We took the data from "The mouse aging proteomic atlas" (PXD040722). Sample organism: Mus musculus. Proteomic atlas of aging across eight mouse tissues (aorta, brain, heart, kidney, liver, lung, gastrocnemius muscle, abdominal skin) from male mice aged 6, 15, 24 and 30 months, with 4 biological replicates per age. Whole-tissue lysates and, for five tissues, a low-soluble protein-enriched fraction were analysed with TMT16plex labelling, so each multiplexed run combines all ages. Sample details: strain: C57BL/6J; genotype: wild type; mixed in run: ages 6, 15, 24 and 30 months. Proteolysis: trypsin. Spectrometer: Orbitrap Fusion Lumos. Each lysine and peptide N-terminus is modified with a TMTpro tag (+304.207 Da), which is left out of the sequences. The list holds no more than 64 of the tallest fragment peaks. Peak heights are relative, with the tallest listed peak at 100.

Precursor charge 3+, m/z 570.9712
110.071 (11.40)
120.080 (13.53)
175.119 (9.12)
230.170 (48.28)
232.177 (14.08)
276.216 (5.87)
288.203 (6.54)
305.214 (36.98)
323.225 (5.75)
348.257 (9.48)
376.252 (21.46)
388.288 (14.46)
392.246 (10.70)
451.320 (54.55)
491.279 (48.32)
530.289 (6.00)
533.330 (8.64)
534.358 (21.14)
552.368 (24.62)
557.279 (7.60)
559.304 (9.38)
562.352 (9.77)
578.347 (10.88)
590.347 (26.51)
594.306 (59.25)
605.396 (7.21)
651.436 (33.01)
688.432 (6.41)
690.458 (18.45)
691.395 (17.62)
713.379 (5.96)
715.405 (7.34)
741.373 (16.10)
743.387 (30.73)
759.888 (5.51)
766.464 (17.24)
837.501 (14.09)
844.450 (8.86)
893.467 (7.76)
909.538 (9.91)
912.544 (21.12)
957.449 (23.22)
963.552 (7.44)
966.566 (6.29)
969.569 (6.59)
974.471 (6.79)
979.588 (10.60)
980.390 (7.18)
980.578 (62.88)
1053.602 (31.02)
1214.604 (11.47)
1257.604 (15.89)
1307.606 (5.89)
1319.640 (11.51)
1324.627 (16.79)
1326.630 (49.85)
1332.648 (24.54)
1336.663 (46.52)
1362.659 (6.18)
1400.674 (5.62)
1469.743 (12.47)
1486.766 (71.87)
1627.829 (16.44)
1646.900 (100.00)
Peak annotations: y1 +K (451.32); y6++ (559.30); b1 +S (392.25); b3 +SD (594.31); b4 +F (741.37); b6 +TD (957.45); b7++ +R (557.28); y2-CH4SO (534.36); y3-CH4SO (690.46); y6-CH4SO (1053.60); a4 (713.38); imm. F (120.08); intact tag (305.21)
Matches:
1) SSDFTDRM(+15.99)K	near certain, 99%
Molecular formula: C60[13C]14H121N15[15N]4O24S; Calculated mass: 1709.8904 Da; Intensity explained: 24%; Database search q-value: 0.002; Neutral mass: 1709.892 Da